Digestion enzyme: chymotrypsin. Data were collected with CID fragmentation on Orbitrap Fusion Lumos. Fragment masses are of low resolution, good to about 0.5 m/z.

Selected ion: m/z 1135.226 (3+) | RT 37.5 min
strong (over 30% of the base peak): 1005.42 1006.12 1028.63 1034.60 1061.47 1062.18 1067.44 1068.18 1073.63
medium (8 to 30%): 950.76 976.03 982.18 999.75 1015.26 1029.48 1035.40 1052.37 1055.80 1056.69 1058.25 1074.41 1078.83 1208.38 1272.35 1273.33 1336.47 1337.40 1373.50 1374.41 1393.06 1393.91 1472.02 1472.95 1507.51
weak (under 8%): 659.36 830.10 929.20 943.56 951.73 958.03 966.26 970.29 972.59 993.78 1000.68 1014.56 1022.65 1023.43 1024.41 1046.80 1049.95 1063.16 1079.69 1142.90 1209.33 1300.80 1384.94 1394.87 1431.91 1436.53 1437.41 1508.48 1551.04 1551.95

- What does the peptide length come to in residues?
  Number of residues: 29.

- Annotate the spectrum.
  1373.50 y23^2+, 1073.63 y27^3+, 659.36 b6, 950.76 b16^2+, 1014.56 b17^2+, 1078.83 b18^2+, 1208.38 b20^2+, 1272.35 b21^2+, 1336.47 b22^2+, 1393.06 b23^2+, 1472.02 b25^2+, 1507.51 b26^2+, 1551.04 b27^2+, 1034.60 b27^3+, 1067.44 b28^3+, 1005.42 b26^3+ or b17-18^2+

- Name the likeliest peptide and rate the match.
  ADTQKDKEQKRMAQQLQQQMQQISAASVW
Confidence: secure
Other contenders: none

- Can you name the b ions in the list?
  b6, b16, b17, b18, b20, b21, b22, b23, b25, b26, b27 and b28.

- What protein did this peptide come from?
  CUGBP Elav-like family member 1 (CELF1, Q92879), residues 186 to 214.